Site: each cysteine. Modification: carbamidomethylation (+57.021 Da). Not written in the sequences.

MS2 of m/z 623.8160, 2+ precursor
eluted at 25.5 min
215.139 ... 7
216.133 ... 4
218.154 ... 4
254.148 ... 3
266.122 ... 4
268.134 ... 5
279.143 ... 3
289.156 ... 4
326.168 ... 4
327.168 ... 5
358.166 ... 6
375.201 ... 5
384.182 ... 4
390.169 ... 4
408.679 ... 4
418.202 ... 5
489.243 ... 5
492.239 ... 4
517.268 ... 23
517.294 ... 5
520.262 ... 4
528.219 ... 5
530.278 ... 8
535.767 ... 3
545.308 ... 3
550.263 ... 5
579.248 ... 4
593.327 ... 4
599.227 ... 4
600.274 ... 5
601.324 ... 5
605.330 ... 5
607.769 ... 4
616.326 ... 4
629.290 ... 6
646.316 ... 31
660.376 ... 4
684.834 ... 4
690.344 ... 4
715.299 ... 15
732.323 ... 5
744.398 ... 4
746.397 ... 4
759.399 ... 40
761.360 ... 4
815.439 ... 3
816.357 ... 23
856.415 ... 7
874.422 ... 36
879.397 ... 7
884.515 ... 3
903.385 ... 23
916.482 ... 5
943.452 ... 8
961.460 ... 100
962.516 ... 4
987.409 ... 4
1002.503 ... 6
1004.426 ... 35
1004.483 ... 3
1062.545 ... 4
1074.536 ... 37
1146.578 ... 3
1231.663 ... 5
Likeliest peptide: TAISDLEVENR (prob. 99%)
PTMs: none
Backbone bonds with an ion: 7 of 10
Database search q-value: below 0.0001
Protein match: Valine--tRNA ligase (valS, Q8XCB3)
Position in protein: 181-191
Protein's organism: Escherichia coli
Measured neutral mass: 1245.617 Da
What each peak is:
* 418.20 = y_3
* 517.27 = y_4
* 646.32 = y_5
* 759.40 = y_6
* 874.42 = y_7
* 961.46 = y_8
* 1074.54 = y_9
* 601.32 = b_6
* 629.29 = y_5-NH3
* 856.42 = y_7-H2O
* 943.45 = y_8-H2O
Further peaks fit a co-eluting peptide: EITSTDDFYR, charge 2, m/z 623.78; its peaks: y_4 600.27, y_5 715.30, y_7 903.39, y_8 1004.43

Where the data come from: The study covers Saccharomyces cerevisiae and Escherichia coli str. K-12 substr. W3110. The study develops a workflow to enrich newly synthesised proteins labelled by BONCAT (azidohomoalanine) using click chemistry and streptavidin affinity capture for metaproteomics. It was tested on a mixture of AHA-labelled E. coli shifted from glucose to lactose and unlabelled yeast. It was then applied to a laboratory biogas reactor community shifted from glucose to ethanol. Peptides were generated by digestion with trypsin. Acquired on Bruker Daltonics timsTOF series.